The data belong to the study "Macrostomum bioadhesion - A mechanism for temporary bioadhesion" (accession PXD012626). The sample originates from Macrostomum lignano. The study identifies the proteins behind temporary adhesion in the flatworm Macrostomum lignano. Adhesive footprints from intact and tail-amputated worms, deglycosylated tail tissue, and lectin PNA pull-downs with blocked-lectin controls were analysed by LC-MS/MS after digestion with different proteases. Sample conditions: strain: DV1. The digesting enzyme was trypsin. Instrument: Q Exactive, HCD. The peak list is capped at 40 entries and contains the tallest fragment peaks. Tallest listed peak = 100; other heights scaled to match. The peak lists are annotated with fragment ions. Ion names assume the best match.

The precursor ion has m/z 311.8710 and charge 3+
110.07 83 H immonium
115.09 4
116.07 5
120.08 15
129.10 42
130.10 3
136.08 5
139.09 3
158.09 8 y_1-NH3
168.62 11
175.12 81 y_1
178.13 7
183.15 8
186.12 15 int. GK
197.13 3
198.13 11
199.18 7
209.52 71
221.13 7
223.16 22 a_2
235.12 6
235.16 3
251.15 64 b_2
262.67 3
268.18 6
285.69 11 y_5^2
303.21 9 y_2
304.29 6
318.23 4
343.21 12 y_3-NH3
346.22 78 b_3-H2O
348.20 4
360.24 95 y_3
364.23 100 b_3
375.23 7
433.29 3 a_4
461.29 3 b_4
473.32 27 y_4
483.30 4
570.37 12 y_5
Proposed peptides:
1) HLIPLGKR (likely)
2) HLLPLGKR (unlikely)
The sequence fits with Ile and with Leu.
Measured neutral mass: 932.591 Da